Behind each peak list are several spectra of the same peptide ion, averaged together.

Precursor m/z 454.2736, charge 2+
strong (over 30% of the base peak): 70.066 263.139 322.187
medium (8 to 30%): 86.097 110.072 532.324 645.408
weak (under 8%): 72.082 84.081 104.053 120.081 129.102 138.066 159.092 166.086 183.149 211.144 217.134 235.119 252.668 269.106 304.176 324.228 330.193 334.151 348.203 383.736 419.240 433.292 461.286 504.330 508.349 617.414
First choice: VYLLRPF, probability 0.99
Modifications: none; Monoisotopic mass: 906.5327 Da; Bond coverage: 5 of 6; Residues the ladder does not order: V1-Y2
Fragment assignments:
* 70.066 = imm P
* 72.082 = imm V
* 86.097 = imm L/I
* 120.081 = imm F
* 166.086 = y1+
* 263.139 = b2+
* 419.240 = y3+
* 532.324 = y4+
* 617.414 = a5+
* 645.408 = b5+

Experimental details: The sample was prepared from Escherichia coli. Fragmentation used: HCD.